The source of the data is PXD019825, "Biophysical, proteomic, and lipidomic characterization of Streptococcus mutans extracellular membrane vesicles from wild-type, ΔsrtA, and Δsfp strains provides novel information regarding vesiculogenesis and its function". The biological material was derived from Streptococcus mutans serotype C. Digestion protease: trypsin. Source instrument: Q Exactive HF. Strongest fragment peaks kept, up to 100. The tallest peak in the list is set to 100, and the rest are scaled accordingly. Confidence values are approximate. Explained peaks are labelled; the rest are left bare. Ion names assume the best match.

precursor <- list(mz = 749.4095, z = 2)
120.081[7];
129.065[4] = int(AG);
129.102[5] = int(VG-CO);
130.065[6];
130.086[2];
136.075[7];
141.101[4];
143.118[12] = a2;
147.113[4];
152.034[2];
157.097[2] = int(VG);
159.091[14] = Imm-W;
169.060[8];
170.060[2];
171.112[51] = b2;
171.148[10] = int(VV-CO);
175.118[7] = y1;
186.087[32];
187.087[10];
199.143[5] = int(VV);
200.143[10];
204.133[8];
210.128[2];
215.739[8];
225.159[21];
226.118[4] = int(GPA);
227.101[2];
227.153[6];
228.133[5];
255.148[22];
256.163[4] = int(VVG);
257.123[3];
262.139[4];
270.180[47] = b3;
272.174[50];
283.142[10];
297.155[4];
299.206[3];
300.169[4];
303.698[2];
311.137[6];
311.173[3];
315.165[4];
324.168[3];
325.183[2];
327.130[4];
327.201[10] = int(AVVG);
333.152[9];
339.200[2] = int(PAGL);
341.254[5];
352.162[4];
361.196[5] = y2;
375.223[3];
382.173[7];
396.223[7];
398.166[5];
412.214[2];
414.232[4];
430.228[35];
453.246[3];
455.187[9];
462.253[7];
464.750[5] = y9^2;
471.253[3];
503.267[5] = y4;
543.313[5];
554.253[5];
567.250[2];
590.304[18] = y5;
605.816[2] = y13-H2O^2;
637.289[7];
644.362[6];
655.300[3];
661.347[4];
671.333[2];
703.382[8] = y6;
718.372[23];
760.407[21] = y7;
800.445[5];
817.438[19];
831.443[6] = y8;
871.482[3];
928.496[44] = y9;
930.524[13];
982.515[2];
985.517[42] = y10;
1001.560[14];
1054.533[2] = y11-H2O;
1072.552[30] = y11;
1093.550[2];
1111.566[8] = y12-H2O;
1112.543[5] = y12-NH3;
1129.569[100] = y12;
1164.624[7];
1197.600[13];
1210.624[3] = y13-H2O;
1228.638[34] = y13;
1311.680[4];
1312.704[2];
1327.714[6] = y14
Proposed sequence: VAVVGSGPAGLSAAWR
Probability: 99%
PTMs: none; Formula: C67H108N20O19; Monoisotopic mass: 1496.8100 Da; Precursor mass error: -3.7 ppm; Intensity explained: 50%; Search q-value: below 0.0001; Species: Streptococcus mutans; Neutral mass: 1496.804 Da
Likely also present: GQFYAIVGAQSLDK (2+), giving 147.113 (y1) | 186.087 (b2) | 262.139 (y2) | 333.152 (b3) | 375.223 (y3) | 462.253 (y4) | 567.250 (b5) | 661.347 (y6) | 718.372 (y7) | 817.438 (y8) | 930.524 (y9) | 1001.560 (y10) | 1164.624 (y11)